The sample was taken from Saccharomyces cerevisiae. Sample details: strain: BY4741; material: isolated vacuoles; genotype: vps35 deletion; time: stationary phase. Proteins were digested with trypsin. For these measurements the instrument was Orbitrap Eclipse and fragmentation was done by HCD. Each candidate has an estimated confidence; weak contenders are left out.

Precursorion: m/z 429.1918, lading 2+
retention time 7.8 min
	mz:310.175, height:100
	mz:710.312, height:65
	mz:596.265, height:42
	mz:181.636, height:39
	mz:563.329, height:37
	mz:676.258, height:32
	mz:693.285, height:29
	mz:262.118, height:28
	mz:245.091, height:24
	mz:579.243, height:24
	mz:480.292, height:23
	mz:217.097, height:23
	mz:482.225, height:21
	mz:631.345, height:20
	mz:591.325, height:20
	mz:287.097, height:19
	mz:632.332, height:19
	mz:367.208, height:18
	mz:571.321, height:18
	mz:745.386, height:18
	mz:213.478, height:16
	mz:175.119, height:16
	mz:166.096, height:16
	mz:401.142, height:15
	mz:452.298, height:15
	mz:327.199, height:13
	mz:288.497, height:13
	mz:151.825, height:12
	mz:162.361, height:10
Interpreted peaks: 310.175 -> y2 | 482.225 -> y4 | 596.265 -> y5 | 710.312 -> y6 | 262.118 -> b2 | 579.243 -> y5-NH3 | 693.285 -> y6-NH3 | 245.091 -> b2-NH3 | 287.097 -> internal-NGD | 401.142 -> internal-NNGD
Suggested sequence: FNNGDYK
Match confidence: near certain, 98%
PTMs: none
Elemental formula: C38H52N10O13
Explained intensity: 49%
Protein: Glycogen phosphorylase (GPH1, P06738)
Location: 316-322
Taxon: Saccharomyces cerevisiae
Order not fixed by the main ion series: G4-D5, Y6-K7